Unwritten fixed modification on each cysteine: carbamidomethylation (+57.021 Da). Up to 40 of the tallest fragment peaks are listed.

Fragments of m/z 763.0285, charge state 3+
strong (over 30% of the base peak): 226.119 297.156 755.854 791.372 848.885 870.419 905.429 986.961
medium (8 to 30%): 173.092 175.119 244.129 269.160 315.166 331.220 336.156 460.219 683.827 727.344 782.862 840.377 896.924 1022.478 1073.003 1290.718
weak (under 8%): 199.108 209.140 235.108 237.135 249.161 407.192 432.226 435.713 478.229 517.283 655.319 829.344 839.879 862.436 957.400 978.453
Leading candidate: AATAYLDAGSGPVQDSHEGERR
Match confidence: 99%
Competing matches: none in contention
Modifications: none
Molecular formula: C94H147N31O36
Calculated monoisotopic mass: 2286.0625 Da
Bond coverage: 14 of 21
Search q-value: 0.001
Order taken from the database: P12-D15, S16-E18, G19-E20
Labelled peaks:
- int(AT), 173.092
- y1, 175.119
- b3-H2O, 226.119
- int(AY), 235.108
- b3, 244.129
- b4-H2O, 297.156
- b4, 315.166
- y2, 331.220
- int(TAY), 336.156
- int(ATAY), 407.192
- y7²⁺, 435.713
- b5-H2O, 460.219
- b5, 478.229
- y4, 517.283
- y11²⁺, 655.319
- y12²⁺, 683.827
- y13²⁺, 727.344
- y14²⁺, 755.854
- y15-NH3²⁺, 782.862
- y15²⁺, 791.372
- y16-H2O²⁺, 839.879
- y16-NH3²⁺, 840.377
- y16²⁺, 848.885
- y7, 870.419
- y17²⁺, 905.429
- b11, 978.453
- y18²⁺, 986.961
- y19²⁺, 1022.478
- y20²⁺, 1073.003

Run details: Sample organism: Frankia alni ACN14a. Sample conditions: strain: ACN14a. Protease: trypsin. Mass spectrometer: Q Exactive.